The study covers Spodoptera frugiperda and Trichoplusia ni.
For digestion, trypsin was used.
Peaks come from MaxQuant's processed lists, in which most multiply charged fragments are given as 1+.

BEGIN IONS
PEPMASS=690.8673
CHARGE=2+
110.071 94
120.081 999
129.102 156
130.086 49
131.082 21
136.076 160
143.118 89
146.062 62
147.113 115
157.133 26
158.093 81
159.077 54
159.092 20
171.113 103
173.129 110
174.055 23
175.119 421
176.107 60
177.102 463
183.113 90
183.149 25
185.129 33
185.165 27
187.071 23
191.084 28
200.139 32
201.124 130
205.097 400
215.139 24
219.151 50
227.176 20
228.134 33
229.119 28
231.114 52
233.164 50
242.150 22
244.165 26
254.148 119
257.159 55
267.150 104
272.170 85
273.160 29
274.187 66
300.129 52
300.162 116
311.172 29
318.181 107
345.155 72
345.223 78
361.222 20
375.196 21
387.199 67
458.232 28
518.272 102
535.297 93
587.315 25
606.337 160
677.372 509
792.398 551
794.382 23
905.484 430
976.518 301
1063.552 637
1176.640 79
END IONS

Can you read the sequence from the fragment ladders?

The precursor m/z of 690.8673 at charge 2+ translates to a neutral mass of 1379.720 Da.

y-ion ladder, read starting at the C-terminus, from H2O plus a proton (19.018):
y1 175.119: +156.101 = R
y2 274.187: +99.068 = V
y3 345.223: +71.036 = A
y4 535.297: +190.074 = W(+3.99)
y5 606.337: +71.040 = A
y6 677.372: +71.035 = A
y7 792.398: +115.026 = D
y8 905.484: +113.086 = L/I
y9 976.518: +71.034 = A
y10 1063.552: +87.034 = S
y11 1176.640: +113.088 = L/I
Spacing between the final y ion and MH+: 204.09 = a gap that could be F + G

b series read N-terminus first; origin at a proton (1.007):
b2 205.097: +204.090 = a gap that could be F + G
b3 318.181: +113.084 = L/I

From these steps alone: {204.090}LSALDAAW(kyn)AVR. L is written for L/I.

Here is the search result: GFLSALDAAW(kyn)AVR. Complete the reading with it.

204.090 Da is GF, whose residues add up to 204.090.
Peptide mass: 1379.720 Da (calculated).

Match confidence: 90%
Fragment assignments:
120.081,immonium F
131.082,int(SA-CO)
143.118,int(AV-CO)
157.133,int(AL-CO)
158.093,y1-NH3
159.077,int(SA)
159.092,immonium W
171.113,int(AV)
173.129,int(LS-CO)
175.119,y1
177.102,a2
183.113,int(LS-H2O)
185.129,int(AL)
187.071,int(DA)
201.124,int(LS)
205.097,b2
229.119,int(LD)
257.159,y2-NH3
274.187,y2
318.181,b3
345.223,y3
387.199,b4-H2O
518.272,y4-NH3
535.297,y4
606.337,y5
677.372,y6
792.398,y7
905.484,y8
976.518,y9
1063.552,y10
1176.640,y11